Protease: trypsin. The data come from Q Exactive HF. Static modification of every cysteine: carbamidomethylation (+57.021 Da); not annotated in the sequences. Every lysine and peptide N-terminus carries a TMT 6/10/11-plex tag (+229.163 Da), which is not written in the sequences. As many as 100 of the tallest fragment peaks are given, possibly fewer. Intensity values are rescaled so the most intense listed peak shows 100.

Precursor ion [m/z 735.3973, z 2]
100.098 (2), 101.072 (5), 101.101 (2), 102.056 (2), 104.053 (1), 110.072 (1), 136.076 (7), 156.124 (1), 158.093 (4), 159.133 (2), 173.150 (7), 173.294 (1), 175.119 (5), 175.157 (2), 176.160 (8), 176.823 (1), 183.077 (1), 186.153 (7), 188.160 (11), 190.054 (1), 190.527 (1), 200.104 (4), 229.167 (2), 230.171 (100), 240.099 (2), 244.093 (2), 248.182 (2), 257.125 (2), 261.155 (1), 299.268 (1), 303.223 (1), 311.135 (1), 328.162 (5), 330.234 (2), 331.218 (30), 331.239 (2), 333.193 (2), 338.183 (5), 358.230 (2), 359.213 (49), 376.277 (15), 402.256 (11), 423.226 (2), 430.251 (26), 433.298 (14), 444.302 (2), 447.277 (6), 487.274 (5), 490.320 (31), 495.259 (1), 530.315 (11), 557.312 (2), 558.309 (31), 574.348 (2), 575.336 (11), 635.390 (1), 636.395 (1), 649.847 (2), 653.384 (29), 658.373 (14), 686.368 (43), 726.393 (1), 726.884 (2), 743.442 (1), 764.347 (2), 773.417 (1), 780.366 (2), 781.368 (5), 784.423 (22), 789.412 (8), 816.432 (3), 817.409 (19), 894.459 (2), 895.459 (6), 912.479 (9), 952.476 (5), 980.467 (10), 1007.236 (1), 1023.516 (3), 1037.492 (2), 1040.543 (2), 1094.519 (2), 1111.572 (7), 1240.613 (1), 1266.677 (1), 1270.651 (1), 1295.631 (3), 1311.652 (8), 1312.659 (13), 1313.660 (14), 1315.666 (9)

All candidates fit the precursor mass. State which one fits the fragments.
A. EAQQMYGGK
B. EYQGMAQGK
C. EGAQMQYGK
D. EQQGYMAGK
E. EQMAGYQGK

A, which is EAQQMYGGK.

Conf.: 0.99
Fragment ions: [(101.072, "imm. Q"), (102.056, "imm. E"), (104.053, "imm. M"), (136.076, "imm. Y"), (200.104, "int AQ"), (230.171, "cleaved tag"), (257.125, "int QQ"), (328.162, "int AQQ"), (331.218, "a1"), (359.213, "b1"), (376.277, "y1"), (402.256, "a2"), (430.251, "b2"), (433.298, "y2"), (490.320, "y3"), (530.315, "a3"), (558.309, "b3"), (653.384, "y4"), (658.373, "a4"), (686.368, "b4"), (726.393, "prec-H2O++"), (726.884, "prec-NH3++"), (784.423, "y5"), (789.412, "a5"), (817.409, "b5"), (895.459, "y6-NH3"), (912.479, "y6"), (952.476, "a6"), (980.467, "b6"), (1023.516, "y7-NH3"), (1037.492, "b7"), (1040.543, "y7"), (1094.519, "b8"), (1111.572, "y8")]